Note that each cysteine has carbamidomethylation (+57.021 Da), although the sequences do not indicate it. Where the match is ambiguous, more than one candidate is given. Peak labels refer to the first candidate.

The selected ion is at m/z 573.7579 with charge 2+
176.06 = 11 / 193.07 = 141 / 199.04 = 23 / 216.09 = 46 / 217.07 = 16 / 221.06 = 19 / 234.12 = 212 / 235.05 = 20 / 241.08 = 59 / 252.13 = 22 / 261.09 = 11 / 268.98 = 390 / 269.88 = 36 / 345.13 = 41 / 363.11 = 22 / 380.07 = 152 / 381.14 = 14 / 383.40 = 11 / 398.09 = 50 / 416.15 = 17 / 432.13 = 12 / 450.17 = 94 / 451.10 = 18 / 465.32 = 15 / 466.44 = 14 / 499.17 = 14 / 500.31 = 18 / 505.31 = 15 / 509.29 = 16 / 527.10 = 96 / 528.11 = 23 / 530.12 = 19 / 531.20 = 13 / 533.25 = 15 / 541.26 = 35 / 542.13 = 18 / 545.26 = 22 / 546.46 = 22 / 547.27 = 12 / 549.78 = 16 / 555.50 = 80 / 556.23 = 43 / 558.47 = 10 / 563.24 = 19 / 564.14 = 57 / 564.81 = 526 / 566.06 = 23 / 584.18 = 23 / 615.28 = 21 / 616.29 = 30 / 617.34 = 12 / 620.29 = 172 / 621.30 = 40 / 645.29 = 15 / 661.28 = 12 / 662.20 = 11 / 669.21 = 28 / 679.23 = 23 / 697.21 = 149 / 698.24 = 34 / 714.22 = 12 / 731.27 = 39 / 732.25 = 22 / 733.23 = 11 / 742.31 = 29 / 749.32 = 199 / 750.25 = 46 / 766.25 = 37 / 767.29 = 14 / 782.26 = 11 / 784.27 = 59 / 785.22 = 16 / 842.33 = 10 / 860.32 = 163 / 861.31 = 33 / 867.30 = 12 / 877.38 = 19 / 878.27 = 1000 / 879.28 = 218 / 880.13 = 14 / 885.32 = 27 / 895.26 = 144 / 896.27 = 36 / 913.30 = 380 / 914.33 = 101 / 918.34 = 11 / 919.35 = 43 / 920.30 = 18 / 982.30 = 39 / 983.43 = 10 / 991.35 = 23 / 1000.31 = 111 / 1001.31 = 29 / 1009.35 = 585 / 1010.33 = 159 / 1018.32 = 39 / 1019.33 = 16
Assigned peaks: 234.12: y2, 363.11: y3, 450.17: y4, 620.29: y6, 749.32: y7, 878.27: y8, 1009.35: y9, 268.98: b2, 398.09: b3, 527.10: b4, 584.18: b5, 697.21: b6, 784.27: b7, 913.30: b8, 1000.31: b9, 216.09: y2-H2O, 345.13: y3-H2O, 545.26: y5-H2O, 731.27: y7-H2O, 860.32: y8-H2O, 991.35: y9-H2O, 380.07: b3-H2O, 679.23: b6-H2O, 766.25: b7-H2O, 895.26: b8-H2O, 982.30: b9-H2O, 241.08: a2, 669.21: a6, 885.32: a8, 564.81: precursor-H2O 2+, 381.14: b3-H2O isotope, 451.10: y4 isotope, 528.11: b4 isotope, 621.30: y6 isotope, 698.24: b6 isotope, 750.25: y7 isotope, 767.29: b7-H2O isotope, 785.22: b7 isotope, 879.28: y8 isotope, 896.27: b8-H2O isotope, 914.33: b8 isotope, 983.43: b9-H2O isotope, 1001.31: b9 isotope, 1010.33: y9 isotope
Best candidate: HMEEGLSESK, 99%
Mods: none
Elemental formula: C46H75N13O19S
Calculated mass: 1145.5023 Da
Cleavages seen: 9 of 9
Termini: one end was not made by the enzyme
Residues the ladder does not order: none

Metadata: Recorded for this sample: run type: standard; material: synthetic tryptic peptide pool. Fragmentation by CID; spectra measured on Orbitrap Fusion ETD. Low-resolution MS/MS; allow 0.5 m/z on fragment masses. These are synthetic peptides, not a digest.